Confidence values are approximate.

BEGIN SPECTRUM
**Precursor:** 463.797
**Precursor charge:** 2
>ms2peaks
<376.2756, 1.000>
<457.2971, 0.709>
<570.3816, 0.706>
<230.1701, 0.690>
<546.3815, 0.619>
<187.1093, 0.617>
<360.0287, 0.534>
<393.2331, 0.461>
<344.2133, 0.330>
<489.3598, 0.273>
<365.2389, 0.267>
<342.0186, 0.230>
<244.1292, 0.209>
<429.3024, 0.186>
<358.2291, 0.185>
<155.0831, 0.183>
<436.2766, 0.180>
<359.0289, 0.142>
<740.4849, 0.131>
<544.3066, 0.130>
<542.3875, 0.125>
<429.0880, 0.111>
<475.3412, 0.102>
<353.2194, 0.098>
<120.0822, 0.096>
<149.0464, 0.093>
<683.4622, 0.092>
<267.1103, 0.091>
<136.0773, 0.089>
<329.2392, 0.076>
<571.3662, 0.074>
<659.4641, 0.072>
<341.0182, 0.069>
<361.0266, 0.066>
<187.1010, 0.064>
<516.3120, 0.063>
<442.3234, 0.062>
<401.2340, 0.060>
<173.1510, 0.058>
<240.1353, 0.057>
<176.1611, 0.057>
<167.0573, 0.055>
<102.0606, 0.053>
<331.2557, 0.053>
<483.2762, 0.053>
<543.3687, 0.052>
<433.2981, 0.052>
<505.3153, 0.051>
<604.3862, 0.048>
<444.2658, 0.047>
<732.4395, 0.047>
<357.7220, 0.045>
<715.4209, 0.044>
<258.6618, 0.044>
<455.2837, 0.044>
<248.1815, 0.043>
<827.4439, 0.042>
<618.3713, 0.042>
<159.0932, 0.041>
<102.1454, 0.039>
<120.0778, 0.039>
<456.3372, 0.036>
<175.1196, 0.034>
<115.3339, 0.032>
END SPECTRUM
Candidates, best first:
  (tmt)-NIIIGPA: very likely
Modifications: a TMT 6/10/11-plex tag on the N-terminus | Intensity explained: 37% | Cleavages seen: 5 of 6 | Source protein: Protein-glutamine gamma-glutamyltransferase 2 (Tgm2, Q9WVJ6) | Species: Rattus norvegicus
Ion assignments:
m/z 457.2971: b2
m/z 570.3816: b3
m/z 230.1701: tag ion
m/z 187.1093: y2
m/z 344.2133: b1
m/z 244.1292: y3
m/z 429.3024: a2
m/z 740.4849: b5
m/z 542.3875: a3
m/z 683.4622: b4
m/z 455.2837: precursor-NH3++

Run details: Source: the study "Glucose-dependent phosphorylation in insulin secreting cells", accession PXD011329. Sample source (organism): Rattus norvegicus. Experimental condition: strain: INS-1E; material: cell lysate; medium: Krebs-Ringer bicarbonate HEPES buffer; multiplexed conditions: high glucose 16.7 mM and low glucose 2.5 mM at 5, 30 and 60 min. Protein cleavage by trypsin. Analysis was carried out on LTQ Orbitrap Elite.